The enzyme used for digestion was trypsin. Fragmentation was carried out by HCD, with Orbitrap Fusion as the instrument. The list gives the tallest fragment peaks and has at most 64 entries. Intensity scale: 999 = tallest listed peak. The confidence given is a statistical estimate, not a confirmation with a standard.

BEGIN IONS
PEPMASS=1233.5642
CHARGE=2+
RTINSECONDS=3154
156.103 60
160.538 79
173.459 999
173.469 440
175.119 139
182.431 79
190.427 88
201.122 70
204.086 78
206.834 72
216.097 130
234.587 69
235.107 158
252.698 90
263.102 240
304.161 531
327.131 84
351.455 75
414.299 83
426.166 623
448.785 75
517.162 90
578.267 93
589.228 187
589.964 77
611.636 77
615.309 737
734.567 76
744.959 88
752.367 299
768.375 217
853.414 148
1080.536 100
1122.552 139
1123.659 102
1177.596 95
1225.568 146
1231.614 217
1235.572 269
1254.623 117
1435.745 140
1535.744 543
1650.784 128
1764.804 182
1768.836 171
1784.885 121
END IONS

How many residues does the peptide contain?
Number of residues: 20.

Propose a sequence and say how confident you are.
DFYYINDPTQENLTHPVDER - firm

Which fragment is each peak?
[(175.119, "y1"), (235.107, "a2"), (263.102, "b2"), (304.161, "y2"), (327.131, "internal-YY"), (426.166, "b3"), (589.228, "b4"), (615.309, "y5"), (752.367, "y6"), (768.375, "y13^2+"), (853.414, "y7"), (1080.536, "y9"), (1535.744, "y13"), (1764.804, "y15")]

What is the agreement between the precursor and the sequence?
+0.1 ppm, based on a calculated m/z of 1233.5640.

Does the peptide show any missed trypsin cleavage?
No.

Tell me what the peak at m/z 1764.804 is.
The signal at m/z 1764.804 corresponds to y15, namely the last 15 residues (NDPTQENLTHPVDER), charge 1+.

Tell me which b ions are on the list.
b2, b3 and b4.